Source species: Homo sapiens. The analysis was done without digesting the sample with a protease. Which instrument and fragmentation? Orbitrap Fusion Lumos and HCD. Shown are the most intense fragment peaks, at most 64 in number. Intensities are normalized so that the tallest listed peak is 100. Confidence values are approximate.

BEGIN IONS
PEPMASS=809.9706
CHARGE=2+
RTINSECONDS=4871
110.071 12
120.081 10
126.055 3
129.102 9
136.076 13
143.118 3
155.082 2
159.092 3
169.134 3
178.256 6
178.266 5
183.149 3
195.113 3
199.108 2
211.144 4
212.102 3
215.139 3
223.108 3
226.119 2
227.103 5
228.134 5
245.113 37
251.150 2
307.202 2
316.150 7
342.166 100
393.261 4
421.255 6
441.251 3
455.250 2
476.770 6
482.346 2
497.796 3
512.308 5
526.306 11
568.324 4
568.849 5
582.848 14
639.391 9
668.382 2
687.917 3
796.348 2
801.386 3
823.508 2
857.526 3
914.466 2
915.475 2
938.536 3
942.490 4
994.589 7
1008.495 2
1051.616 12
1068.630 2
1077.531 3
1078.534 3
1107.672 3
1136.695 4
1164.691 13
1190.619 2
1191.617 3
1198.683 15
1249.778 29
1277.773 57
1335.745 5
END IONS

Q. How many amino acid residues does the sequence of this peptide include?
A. Residues: 14.

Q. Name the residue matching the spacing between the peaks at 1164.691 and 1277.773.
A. The two peaks differ by 113.082; this matches leucine or isoleucine (L/I), residue mass 113.084.

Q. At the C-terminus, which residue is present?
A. E = glutamate.

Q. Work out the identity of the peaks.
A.
| m/z | ion |
|---|---|
| 110.071 | immonium H |
| 120.081 | immonium F |
| 143.118 | a2 |
| 183.149 | LP-CO internal |
| 195.113 | PP internal |
| 211.144 | LP internal |
| 227.103 | y2-H2O |
| 245.113 | y2 |
| 251.150 | LH internal |
| 342.166 | y3 |
| 393.261 | a4 |
| 421.255 | b4 |
| 455.250 | y4 |
| 476.770 | b8 2+ |
| 482.346 | RVLL internal |
| 526.306 | b9 2+ |
| 568.324 | b5 |
| 582.848 | b10 2+ |
| 639.391 | b11 2+ |
| 687.917 | b12 2+ |
| 823.508 | y7 |
| 938.536 | y8 |
| 1136.695 | a10 |
| 1164.691 | b10 |
| 1198.683 | y10 |
| 1249.778 | a11 |
| 1277.773 | b11 |
| 1335.745 | y11 |

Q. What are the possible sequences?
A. GILHFIDRVLLPPE, high

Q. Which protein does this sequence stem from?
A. Stabilin-1 (STAB1, Q9NY15), residues 1699 to 1712.

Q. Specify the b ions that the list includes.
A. b4, b5, b8, b9, b10, b11 and b12.

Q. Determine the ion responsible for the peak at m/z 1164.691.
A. The m/z 1164.691 peak is b10, meaning the first 10 residues (GILHFIDRVL), charge 1+.